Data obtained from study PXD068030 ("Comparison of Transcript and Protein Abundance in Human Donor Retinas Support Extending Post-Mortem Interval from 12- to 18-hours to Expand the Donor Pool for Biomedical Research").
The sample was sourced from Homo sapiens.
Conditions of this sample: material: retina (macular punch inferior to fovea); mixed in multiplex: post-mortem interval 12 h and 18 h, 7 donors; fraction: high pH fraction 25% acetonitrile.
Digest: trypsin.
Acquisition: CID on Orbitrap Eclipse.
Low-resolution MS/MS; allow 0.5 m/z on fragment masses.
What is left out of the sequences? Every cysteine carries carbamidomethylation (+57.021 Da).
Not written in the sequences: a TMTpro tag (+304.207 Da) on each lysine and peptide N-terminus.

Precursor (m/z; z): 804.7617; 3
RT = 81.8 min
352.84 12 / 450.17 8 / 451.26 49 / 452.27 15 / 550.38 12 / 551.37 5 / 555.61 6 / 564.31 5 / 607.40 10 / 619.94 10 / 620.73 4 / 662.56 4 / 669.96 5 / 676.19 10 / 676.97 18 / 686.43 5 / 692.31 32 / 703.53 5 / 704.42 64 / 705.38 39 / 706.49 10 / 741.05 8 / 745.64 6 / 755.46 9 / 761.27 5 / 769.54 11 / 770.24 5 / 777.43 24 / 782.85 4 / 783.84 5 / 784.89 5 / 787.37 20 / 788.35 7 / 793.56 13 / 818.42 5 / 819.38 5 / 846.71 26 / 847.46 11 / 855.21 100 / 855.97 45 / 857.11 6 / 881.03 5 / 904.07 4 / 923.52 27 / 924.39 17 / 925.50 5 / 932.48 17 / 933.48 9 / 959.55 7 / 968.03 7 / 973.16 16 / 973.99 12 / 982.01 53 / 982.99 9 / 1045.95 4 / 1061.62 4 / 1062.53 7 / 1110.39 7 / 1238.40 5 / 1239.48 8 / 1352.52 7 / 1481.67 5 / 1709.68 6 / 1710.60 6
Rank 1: GFN[+0.9840]EGLWEIENNPGVK
Assignment confidence: very likely, 90%
Elemental formula: C97[13C]14H168N22[15N]4O33 | Calculated monoisotopic mass: 2411.2618 Da | Error: +0.6 ppm | Explained intensity: 43% | Protein: Hepatoma-derived growth factor-related protein 3 (HDGFL3, Q9Y3E1) | Neutral mass: 2411.263 Da | Stretches of unproven order: G1-L6, W7-E8
Marked peaks:
352.84 12 y4^2+ / 450.17 8 unknown / 451.26 49 y1 / 452.27 15 y1 13C / 550.38 12 y2 / 551.37 5 y2 13C / 555.61 6 unknown / 564.31 5 unknown / 607.40 10 y3 / 619.94 10 b8^2+ / 620.73 4 unknown / 662.56 4 unknown / 669.96 5 unknown / 676.19 10 b9^2+ / 676.97 18 unknown / 686.43 5 y4-H2O / 692.31 32 unknown / 703.53 5 unknown / 704.42 64 y4 / 705.38 39 unknown / 706.49 10 unknown / 741.05 8 b10^2+ / 745.64 6 y10^2+ / 755.46 9 unknown / 761.27 5 unknown / 769.54 11 unknown / 770.24 5 unknown / 777.43 24 unknown / 782.85 4 unknown / 783.84 5 unknown / 784.89 5 unknown / 787.37 20 unknown / 788.35 7 unknown / 793.56 13 unknown / 818.42 5 y5 / 819.38 5 unknown / 846.71 26 unknown / 847.46 11 unknown / 855.21 100 b12^2+ / 855.97 45 unknown / 857.11 6 unknown / 881.03 5 unknown / 904.07 4 unknown / 923.52 27 b6 / 924.39 17 b6 13C / 925.50 5 unknown / 932.48 17 y6 / 933.48 9 y6 13C / 959.55 7 unknown / 968.03 7 unknown / 973.16 16 unknown / 973.99 12 unknown / 982.01 53 unknown / 982.99 9 unknown / 1045.95 4 unknown / 1061.62 4 y7 / 1062.53 7 unknown / 1110.39 7 unknown / 1238.40 5 unknown / 1239.48 8 unknown / 1352.52 7 unknown / 1481.67 5 unknown / 1709.68 6 unknown / 1710.60 6 unknown